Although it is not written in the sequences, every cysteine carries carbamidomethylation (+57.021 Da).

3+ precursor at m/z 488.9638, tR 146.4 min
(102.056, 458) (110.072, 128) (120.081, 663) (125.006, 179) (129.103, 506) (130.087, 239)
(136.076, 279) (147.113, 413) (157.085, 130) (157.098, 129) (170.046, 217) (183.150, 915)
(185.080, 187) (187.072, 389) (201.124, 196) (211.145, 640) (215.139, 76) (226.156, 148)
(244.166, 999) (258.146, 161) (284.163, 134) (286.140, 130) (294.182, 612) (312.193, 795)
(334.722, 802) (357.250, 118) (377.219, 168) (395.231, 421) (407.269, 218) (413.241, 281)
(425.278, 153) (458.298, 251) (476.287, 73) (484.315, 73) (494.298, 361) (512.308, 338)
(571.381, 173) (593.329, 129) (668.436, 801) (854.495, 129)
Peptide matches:
  PITTVVGEPITIPK | 99%
Modifications: none
Formula: C68H117N15O20
Calculated monoisotopic mass: 1463.8599 Da
Precursor error: +6.6 ppm
Share of listed intensity explained: 80%
Bonds covered: 11 of 13
Protein match: Diacylglycerol O-acyltransferase 2 (DGAT2, Q96PD7)
Position in protein: 333-346
Taxon: Homo sapiens
Measured neutral mass: 1463.870 Da
Order not fixed by the main ion series: P1-I2, G7-E8
Annotation:
102.056 → immonium E
129.103 → y(1)-18
130.087 → y(1)-17
147.113 → y(1)
157.098 → internal VG
183.150 → a(2)
187.072 → internal GE
201.124 → internal TV
211.145 → b(2)
215.139 → internal IT
226.156 → y(2)-18
244.166 → y(2)
286.140 → internal VGE
294.182 → b(3)-18
312.193 → b(3)
334.722 → y(6)^2
357.250 → y(3)
395.231 → b(4)-18
413.241 → b(4)
425.278 → internal PITI
458.298 → y(4)
484.315 → a(5)
494.298 → b(5)-18
512.308 → b(5)
571.381 → y(5)
668.436 → y(6)
854.495 → y(8)

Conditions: The sample derives from Homo sapiens. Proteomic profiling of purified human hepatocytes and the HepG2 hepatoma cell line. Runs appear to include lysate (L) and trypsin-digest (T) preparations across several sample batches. The sample: method: Q Exactive, LC-MS/MS. Proteins were digested with trypsin. MS/MS fragmentation: HCD.